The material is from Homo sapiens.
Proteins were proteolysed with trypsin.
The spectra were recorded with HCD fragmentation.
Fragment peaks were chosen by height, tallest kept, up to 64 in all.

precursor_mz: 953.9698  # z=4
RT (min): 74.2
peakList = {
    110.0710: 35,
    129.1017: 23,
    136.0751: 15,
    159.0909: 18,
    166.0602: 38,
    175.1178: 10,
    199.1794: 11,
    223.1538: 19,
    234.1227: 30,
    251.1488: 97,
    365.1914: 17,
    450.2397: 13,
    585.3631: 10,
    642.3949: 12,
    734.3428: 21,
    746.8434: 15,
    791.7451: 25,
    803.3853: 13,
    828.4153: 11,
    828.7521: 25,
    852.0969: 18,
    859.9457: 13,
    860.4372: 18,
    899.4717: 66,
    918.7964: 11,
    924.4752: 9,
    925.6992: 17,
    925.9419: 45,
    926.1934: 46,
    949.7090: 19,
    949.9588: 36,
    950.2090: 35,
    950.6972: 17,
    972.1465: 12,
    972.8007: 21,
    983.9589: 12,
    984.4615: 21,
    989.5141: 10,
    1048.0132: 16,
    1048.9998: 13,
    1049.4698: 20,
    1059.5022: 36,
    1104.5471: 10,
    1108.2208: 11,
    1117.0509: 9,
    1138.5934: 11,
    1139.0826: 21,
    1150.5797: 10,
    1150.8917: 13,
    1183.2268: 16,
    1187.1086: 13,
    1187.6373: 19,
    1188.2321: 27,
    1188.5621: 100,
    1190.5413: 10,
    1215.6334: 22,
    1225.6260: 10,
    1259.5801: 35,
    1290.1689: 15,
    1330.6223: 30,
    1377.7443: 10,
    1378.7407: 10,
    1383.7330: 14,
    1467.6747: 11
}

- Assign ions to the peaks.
  175.1178 (y1) | 585.3631 (y5) | 642.3949 (y6) | 899.4717 (y8) | 450.2397 (y8++) | 1059.5022 (y9) | 1188.5621 (y10) | 1259.5801 (y11) | 1330.6223 (y12) | 1467.6747 (y13) | 734.3428 (y13++) | 983.9589 (y17++) | 1048.0132 (y18++) | 1104.5471 (y19++) | 1225.6260 (y21++) | 1188.2321 (y30+++) | 925.6992 (y31++++) | 251.1488 (b2) | 365.1914 (b3) | 1049.4698 (b9) | 746.8434 (b12++) | 803.3853 (b13++) | 1117.0509 (b18++) | 828.4153 (b20+++) | 852.0969 (b21+++) | 918.7964 (b23+++) | 972.1465 (b24+++) | 223.1538 (a2) | 949.7090 (p-NH3++++) | 110.0710 (imm(H)) | 159.0909 (imm(W)) | 828.7521 (b20+++ M+1) | 925.9419 (y31++++ M+1) | 926.1934 (y31++++ M+2) | 949.9588 (p-NH3++++ M+1) | 950.2090 (p-NH3++++ M+2) | 984.4615 (y17++ M+1)

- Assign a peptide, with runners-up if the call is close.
  IHNQNNEQAWKEILKWEALHAAEC[+57.0215]PC[+57.0215]GPSLIR, probability 99%